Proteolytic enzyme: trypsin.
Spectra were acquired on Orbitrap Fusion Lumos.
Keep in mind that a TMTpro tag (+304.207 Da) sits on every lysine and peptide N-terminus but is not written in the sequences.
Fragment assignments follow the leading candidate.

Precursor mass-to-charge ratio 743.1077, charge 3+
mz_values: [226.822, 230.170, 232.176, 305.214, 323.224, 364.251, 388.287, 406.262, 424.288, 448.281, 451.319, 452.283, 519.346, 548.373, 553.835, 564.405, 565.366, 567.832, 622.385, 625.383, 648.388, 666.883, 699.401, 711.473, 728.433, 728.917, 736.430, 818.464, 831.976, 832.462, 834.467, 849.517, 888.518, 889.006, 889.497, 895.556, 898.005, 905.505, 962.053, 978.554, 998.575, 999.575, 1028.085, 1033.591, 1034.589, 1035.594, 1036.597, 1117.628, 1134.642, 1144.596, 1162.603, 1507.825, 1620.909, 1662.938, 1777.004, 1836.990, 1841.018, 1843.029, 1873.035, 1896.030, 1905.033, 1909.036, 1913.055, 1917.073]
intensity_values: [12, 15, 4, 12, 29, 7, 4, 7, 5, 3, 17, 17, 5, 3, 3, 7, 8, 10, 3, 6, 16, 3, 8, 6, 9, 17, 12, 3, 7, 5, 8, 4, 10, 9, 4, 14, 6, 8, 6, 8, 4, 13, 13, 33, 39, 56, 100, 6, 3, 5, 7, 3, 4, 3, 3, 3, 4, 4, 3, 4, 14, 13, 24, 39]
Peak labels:
m/z 451.319: y1
m/z 564.405: y2
m/z 711.473: y3
m/z 895.556: y5
m/z 448.281: y5++
m/z 625.383: y8++
m/z 1662.938: y12
m/z 831.976: y12++
m/z 888.518: y13++
m/z 452.283: b1
m/z 565.366: b2
m/z 622.385: b3
m/z 736.430: b4
m/z 849.517: b5
m/z 978.554: b6
m/z 567.832: b7++
m/z 666.883: b9++
m/z 832.462: b12++
m/z 1777.004: b13
m/z 889.006: b13++
m/z 1117.628: b7-NH3
m/z 424.288: a1
m/z 305.214: intact tag
Proposed sequence: FLGNLERPTPSFLK
Chance of being right: 99%
Lower-ranked matches: nothing close
Calculated mass: 2226.3022 Da | Precursor error: -0.4 ppm | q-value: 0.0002 | Neutral mass: 2226.301 Da